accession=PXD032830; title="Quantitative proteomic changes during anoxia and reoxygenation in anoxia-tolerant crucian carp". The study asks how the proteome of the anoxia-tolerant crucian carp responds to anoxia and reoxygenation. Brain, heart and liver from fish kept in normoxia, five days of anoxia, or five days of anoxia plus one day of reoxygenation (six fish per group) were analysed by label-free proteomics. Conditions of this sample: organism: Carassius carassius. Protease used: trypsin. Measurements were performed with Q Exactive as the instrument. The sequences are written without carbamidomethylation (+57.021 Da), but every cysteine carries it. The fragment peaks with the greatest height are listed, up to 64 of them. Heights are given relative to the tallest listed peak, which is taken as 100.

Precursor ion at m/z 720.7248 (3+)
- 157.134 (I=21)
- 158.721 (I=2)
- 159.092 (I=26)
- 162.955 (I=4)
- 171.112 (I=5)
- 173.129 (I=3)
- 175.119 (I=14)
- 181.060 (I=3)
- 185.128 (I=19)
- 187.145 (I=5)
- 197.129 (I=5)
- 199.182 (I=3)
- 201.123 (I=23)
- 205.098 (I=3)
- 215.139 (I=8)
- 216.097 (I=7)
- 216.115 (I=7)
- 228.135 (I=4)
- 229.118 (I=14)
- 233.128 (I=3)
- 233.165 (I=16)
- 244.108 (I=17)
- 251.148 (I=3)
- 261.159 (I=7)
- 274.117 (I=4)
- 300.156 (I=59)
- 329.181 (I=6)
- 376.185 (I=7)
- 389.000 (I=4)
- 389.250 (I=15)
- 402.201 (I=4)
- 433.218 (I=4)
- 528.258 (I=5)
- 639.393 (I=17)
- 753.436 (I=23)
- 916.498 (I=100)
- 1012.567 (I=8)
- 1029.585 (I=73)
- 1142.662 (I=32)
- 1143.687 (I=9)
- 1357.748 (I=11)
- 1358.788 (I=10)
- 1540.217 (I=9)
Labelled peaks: y1 = 175.119; y3 = 389.250; y5 = 639.393; y6 = 753.436; y7 = 916.498; y8 = 1029.585; y9 = 1142.662; y11 = 1357.748; b2 = 185.128; b3 = 300.156; a2 = 157.134; internal LT-CO = 187.145; internal LT-H2O = 197.129; internal DL-CO = 201.123; internal FG = 205.098; internal LT = 215.139; internal SQ = 216.097; internal GW-CO = 216.115; internal DL = 229.118; internal LF-CO = 233.165; internal GW = 244.108; internal HL = 251.148; internal LF = 261.159; internal WS = 274.117; internal SQL = 329.181; internal DLF = 376.185; internal IYNH = 528.258; imm W = 159.092
Best match: LADLFGWSQLIYNHLTIR
Estimated confidence: 0.99
Molecular formula: C102H154N26O26
Intensity explained: 88%
Bond coverage: 10 of 17
Neutral mass: 2159.153 Da